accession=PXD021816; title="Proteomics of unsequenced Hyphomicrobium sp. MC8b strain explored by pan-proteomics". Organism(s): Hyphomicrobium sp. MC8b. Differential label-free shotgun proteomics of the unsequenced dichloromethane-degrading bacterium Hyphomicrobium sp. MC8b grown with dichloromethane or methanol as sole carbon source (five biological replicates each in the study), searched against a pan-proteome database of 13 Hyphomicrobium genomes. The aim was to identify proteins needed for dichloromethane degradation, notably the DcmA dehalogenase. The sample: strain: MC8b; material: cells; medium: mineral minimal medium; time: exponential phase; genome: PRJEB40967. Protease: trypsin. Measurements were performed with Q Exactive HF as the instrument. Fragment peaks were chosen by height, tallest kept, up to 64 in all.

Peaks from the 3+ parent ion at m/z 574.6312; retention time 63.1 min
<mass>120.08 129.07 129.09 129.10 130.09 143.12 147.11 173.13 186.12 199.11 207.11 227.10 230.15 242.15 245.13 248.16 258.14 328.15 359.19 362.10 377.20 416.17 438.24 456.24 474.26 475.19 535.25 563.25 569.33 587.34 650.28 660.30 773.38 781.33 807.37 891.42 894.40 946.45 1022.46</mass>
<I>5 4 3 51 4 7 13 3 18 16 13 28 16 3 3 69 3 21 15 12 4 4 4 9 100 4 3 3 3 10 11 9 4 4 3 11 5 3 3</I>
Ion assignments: 120.08 [F immonium] | 129.07 [b2] | 129.10 [y1-H2O] | 130.09 [y1-NH3] | 147.11 [y1] | 186.12 [internal GK] | 199.11 [internal PE-CO] | 227.10 [internal PE] | 230.15 [y2-H2O] | 242.15 [b3] | 245.13 [internal ML] | 248.16 [y2] | 258.14 [internal GIS] | 328.15 [internal PET] | 359.19 [y3-H2O] | 362.10 [internal DDM] | 377.20 [y3] | 416.17 [internal GKDD] | 456.24 [y4-H2O] | 474.26 [y4] | 475.19 [internal DDML] | 569.33 [y5-H2O] | 587.34 [y5] | 891.42 [b9] | 1022.46 [b10]
Possible identities:
- AGISFGKDDMLIPETK | 0.99
PTMs: none
Theoretical neutral mass: 1720.8706 Da
Neutral mass: 1720.872 Da